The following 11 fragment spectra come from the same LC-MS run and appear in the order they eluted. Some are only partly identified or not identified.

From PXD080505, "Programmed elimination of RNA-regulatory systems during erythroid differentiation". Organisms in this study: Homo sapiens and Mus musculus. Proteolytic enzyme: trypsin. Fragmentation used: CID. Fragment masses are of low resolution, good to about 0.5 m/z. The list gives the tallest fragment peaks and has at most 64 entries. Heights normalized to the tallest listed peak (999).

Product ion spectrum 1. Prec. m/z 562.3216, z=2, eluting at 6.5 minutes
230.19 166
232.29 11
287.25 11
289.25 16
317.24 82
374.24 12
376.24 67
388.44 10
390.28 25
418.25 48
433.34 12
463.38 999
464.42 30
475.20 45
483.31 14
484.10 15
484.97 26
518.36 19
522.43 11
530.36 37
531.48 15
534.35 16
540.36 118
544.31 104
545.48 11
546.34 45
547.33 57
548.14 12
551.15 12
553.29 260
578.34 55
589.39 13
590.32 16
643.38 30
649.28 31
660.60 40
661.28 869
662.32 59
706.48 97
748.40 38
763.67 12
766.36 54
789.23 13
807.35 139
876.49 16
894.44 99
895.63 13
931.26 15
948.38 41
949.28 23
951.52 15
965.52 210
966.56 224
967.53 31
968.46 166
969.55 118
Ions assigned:
376.24 → y1+
463.38 → y2+
578.34 → y3+
649.28 → y4+
706.48 → y5+
807.35 → y6+
317.24 → b1+
418.25 → b2+
475.20 → b3+
546.34 → b4+
661.28 → b5+
748.40 → b6+
643.38 → b5-H2O+
390.28 → a2+
553.29 → precursor-H2O++
464.42 → y2+ M+1
662.32 → b5+ M+1
Best candidate: (+229.16)-STGADSK(+229.16)
Confidence: 0.99
Observed mass: 1122.629 Da; Order not shown by the fragments: none

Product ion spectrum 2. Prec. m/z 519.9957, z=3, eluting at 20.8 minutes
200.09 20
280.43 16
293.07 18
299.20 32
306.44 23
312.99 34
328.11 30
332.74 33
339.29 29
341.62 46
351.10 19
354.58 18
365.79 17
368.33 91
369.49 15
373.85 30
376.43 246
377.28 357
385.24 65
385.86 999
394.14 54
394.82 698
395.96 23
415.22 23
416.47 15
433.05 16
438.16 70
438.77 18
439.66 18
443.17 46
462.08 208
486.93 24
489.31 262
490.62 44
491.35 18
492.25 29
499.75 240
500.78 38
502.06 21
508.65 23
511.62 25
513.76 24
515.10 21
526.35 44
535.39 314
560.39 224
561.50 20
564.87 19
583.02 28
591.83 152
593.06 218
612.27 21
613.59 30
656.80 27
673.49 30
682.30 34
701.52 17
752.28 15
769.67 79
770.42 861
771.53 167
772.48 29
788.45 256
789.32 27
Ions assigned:
489.31 → y2+
560.39 → y3+
673.49 → y4+
385.86 → y5++
593.06 → y7++
462.08 → y9+++
788.45 → b6+
394.82 → b6++
499.75 → b8++
535.39 → b9++
591.83 → b10++
770.42 → y5+ or b6-H2O+
561.50 → y3+ M+1
789.32 → b6+ M+1
Best candidate: SSAQGK(+229.16)PLALK(+229.16)
Confidence: 0.99
Observed mass: 1556.965 Da; Order not shown by the fragments: A3-Q4, G5-K6

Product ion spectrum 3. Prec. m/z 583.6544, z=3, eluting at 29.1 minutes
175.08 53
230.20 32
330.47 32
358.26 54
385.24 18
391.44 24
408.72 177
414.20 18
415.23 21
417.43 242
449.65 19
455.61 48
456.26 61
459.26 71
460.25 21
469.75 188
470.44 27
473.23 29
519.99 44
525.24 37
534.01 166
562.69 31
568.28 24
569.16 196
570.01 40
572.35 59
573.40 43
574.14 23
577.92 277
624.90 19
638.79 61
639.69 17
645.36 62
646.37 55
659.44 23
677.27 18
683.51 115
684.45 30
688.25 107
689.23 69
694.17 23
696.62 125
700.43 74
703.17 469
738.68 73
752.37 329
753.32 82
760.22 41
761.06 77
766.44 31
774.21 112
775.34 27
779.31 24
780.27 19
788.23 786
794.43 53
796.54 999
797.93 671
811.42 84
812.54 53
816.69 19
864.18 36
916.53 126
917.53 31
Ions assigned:
175.08 → y1+
683.51 → y6+
811.42 → y7+
696.62 → y12++
358.26 → b1+
459.26 → b2+
572.35 → b3+
700.43 → b4+
469.75 → b6++
534.01 → b7++
703.17 → b10++
752.37 → b11++
788.23 → b12++
456.26 → y4-NH3+
577.92 → precursor-H2O+++
460.25 → b2+ M+1
684.45 → y6+ M+1
812.54 → y7+ M+1
Best candidate: (+229.16)-QTLQSEQPLQVAR and a sodium ion in place of a proton (+21.982 Da), position not fixed by the fragments
Confidence: 0.90
Observed mass: 1747.941 Da

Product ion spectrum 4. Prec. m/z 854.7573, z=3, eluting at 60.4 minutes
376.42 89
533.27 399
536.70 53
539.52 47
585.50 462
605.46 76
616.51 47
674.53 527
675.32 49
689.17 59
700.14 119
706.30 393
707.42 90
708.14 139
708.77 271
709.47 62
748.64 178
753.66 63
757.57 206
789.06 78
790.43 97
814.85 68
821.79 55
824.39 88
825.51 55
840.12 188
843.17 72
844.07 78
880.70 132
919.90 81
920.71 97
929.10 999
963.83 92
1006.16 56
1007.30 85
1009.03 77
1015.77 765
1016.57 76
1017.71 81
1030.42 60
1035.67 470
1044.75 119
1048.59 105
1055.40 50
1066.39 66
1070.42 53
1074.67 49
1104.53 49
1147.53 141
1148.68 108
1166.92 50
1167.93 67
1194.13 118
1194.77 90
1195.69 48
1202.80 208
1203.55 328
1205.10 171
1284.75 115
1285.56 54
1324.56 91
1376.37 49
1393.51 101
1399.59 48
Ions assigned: no ion series assigned
Best candidate: no reliable match
Observed mass: 2561.250 Da

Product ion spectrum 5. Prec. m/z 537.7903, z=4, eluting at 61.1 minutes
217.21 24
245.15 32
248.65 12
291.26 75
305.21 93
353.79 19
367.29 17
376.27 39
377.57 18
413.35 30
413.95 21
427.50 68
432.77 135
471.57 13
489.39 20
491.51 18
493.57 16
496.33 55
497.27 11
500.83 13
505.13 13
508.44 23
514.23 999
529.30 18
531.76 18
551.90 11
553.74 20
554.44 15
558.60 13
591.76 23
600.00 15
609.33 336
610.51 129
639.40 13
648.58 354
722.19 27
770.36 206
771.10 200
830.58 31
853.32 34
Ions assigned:
376.27 → y1+
489.39 → y2+
245.15 → y2++
648.58 → y9++
770.36 → y11++
496.33 → b2+
609.33 → b3+
305.21 → b3++
830.58 → b12++
497.27 → b2+ M+1
610.51 → b3+ M+1
Best candidate: (+229.16)-HEIPFPEVSEDQLK(+229.16) and a sodium ion in place of a proton (+21.982 Da), position not fixed by the fragments
Confidence: 0.90
Observed mass: 2147.132 Da

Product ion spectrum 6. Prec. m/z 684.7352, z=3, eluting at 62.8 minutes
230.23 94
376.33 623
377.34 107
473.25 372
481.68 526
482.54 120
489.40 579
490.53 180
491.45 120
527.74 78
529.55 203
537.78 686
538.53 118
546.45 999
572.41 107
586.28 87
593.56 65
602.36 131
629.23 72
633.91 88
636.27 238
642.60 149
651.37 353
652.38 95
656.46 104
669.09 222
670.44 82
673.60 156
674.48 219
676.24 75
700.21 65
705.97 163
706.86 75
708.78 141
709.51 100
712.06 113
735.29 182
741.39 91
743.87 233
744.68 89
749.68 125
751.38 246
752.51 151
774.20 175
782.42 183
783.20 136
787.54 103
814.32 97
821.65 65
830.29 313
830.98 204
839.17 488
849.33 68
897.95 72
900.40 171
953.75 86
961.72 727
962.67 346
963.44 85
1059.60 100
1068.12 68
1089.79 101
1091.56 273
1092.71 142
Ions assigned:
376.33 → y1+
489.40 → y2+
636.27 → y3+
751.38 → y4+
961.72 → y6+
481.68 → y6++
1089.79 → y7+
602.36 → y8++
741.39 → y10++
230.23 → b2++
572.41 → b3+
735.29 → b4+
849.33 → b5+
1091.56 → b7+
546.45 → b7++
651.37 → b9++
708.78 → b10++
782.42 → b11++
839.17 → b12++
593.56 → y8-H2O++
377.34 → y1+ M+1
490.53 → y2+ M+1
752.51 → y4+ M+1
962.67 → y6+ M+1
1092.71 → b7+ M+1
Best candidate: K(+229.16)TLYNNQPIDFLK(+229.16)
Confidence: 0.90
Competing matches: (+229.16)-KTLYNNQPIDFLK(+229.16) 0.05
Observed mass: 2051.184 Da; Order not shown by the fragments: K1-T2, P8-I9

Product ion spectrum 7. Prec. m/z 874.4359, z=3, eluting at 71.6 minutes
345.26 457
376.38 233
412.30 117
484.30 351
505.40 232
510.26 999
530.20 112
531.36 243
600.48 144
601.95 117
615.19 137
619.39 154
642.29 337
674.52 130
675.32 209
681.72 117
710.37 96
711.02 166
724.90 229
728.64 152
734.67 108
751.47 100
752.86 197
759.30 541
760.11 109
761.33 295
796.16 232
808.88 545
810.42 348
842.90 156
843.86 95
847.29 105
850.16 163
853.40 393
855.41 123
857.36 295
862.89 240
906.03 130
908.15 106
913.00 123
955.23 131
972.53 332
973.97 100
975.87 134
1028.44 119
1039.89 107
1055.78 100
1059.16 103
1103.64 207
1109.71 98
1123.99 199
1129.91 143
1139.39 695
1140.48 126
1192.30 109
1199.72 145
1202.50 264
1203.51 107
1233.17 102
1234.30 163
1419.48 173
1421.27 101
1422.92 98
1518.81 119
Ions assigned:
376.38 → y1+
505.40 → y2+
642.29 → y3+
1199.72 → y8+
600.48 → y8++
1518.81 → y11+
1039.89 → y16++
1139.39 → y18++
345.26 → b1+
615.19 → b4+
728.64 → b5+
857.36 → b6+
972.53 → b7+
1202.50 → b9+
601.95 → b9++
1059.16 → b17++
1123.99 → b18++
710.37 → y10++ or b5-H2O+
1103.64 → b8+ or y17++
1203.51 → b9+ M+1
Best candidate: (+229.16)-N(+0.98)AQAIEDMVGYAQETQHEK(+229.16)
Confidence: 0.90
Competing matches: (+229.16)-NAQ(+0.98)AIEDMVGYAQETQHEK(+229.16) 0.05
Observed mass: 2620.286 Da; Order not shown by the fragments: A2-Q3, G10-Y11, A12-Q16

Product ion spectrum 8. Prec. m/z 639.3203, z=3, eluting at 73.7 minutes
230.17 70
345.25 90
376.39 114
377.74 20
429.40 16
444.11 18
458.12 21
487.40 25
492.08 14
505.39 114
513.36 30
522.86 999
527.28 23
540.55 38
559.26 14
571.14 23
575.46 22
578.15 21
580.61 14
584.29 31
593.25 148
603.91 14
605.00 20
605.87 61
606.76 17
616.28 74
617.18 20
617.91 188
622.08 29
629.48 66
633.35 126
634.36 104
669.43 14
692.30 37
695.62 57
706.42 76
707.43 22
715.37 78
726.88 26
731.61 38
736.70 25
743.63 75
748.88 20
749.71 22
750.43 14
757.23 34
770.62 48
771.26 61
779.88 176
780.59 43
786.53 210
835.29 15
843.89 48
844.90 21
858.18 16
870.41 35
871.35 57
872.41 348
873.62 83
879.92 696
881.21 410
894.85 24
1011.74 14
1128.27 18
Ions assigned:
376.39 → y1+
505.39 → y2+
522.86 → y6++
786.53 → y10++
345.25 → b1+
743.63 → b4+
872.41 → b5+
706.42 → b9++
487.40 → y2-H2O+
Best candidate: (+229.16)-DVWLEWSDEEK(+229.16), carrying a sodium ion in place of a proton (+21.982 Da) at an undetermined site
Confidence: 0.90
Observed mass: 1914.939 Da

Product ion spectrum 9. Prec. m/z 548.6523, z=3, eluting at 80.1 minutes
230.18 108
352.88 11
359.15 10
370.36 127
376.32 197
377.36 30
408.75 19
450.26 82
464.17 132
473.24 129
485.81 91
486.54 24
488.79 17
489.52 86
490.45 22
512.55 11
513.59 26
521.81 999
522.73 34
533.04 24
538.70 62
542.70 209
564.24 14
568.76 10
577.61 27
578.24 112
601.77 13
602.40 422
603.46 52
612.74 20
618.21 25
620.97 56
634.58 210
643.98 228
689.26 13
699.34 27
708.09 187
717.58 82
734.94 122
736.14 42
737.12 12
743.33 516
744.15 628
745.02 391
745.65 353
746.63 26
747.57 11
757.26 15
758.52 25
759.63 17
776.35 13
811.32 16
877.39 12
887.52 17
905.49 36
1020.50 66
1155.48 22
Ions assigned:
376.32 → y1+
489.52 → y2+
602.40 → y3+
717.58 → y4+
634.58 → y9++
464.17 → b6++
521.81 → b7++
1155.48 → b8+
758.52 → b5-H2O+
578.24 → y8++ or b8++
542.70 → precursor-H2O+++
603.46 → y3+ M+1
Best candidate: (+229.16)-FLQASEDLLK(+229.16) with a sodium ion in place of a proton (+21.982 Da); the site is not settled
Confidence: 0.90
Observed mass: 1642.935 Da

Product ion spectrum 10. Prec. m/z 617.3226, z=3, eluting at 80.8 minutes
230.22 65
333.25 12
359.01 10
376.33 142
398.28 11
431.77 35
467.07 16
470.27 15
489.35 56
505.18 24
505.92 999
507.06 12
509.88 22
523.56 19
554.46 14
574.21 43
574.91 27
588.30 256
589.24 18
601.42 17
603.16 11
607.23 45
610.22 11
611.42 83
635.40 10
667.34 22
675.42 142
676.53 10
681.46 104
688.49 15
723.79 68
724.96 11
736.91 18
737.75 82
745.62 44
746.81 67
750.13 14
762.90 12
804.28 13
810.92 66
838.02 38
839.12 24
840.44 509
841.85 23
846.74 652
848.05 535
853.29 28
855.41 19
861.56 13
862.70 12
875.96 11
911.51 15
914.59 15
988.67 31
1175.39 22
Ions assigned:
376.33 → y1+
489.35 → y2+
675.42 → y3+
505.92 → y6++
607.23 → y8++
745.62 → y10++
840.44 → b5+
1175.39 → b8+
588.30 → b8++
681.46 → b9++
737.75 → b10++
611.42 → precursor-H2O+++
676.53 → y3+ M+1
Best candidate: (+229.16)-MNYSDAIEWLK(+229.16) + a sodium ion in place of a proton (+21.982 Da) (site open)
Confidence: 0.90
Observed mass: 1848.946 Da

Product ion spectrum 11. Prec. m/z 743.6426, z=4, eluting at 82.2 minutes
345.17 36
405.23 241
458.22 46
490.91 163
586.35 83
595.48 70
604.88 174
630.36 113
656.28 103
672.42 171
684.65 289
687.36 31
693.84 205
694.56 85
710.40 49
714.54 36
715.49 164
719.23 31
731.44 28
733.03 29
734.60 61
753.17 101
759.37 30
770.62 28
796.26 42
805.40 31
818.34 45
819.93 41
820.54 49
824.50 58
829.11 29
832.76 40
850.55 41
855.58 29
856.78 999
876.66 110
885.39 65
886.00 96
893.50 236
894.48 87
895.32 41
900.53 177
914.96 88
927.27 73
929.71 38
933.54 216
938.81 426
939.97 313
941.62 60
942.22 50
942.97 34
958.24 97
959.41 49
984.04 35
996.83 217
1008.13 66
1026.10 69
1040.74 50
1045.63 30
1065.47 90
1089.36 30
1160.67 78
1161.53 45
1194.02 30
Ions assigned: no ion series assigned
Best candidate: no reliable match
Observed mass: 2970.541 Da